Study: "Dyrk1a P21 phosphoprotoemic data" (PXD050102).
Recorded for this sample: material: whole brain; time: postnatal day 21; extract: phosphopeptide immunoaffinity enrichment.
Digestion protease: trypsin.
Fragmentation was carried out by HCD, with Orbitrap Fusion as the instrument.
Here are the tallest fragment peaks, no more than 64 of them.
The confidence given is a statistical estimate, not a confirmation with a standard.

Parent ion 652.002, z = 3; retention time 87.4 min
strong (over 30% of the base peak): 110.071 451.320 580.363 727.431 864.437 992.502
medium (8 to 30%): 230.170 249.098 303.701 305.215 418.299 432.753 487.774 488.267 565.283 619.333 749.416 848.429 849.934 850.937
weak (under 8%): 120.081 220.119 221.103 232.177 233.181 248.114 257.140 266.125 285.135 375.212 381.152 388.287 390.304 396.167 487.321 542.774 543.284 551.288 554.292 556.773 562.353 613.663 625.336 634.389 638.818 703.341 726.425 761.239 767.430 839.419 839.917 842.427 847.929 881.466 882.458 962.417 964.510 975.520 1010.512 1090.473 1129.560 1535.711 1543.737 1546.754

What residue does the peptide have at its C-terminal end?
Lysine [K].

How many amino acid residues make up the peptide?
The peptide is 10 residues long.

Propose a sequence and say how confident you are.
(+304.21)-IS(+79.97)FDDQHFEK(+304.21), probability 90%

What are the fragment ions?
451.320 -> y1, 580.363 -> y2, 727.431 -> y3, 432.753 -> y4^2+, 554.292 -> y6^2+, 418.299 -> b1, 962.417 -> b5, 1090.473 -> b6, 562.353 -> y2-18, 975.520 -> y5-17, 487.774 -> y5-18^2+, 488.267 -> y5-17^2+, 487.321 -> b2-98, 634.389 -> b3-98, 749.416 -> b4-98, 864.437 -> b5-98, 992.502 -> b6-98, 1129.560 -> b7-98, 565.283 -> b7-98^2+, 638.818 -> b8-98^2+, 703.341 -> b9-98^2+, 390.304 -> a1, 619.333 -> precursor-98^3+, 257.140 -> int(HF-28), 266.125 -> int(QH), 285.135 -> int(HF), 381.152 -> int(DQH), 110.071 -> imm. H, 120.081 -> imm. F, 305.215 -> whole tag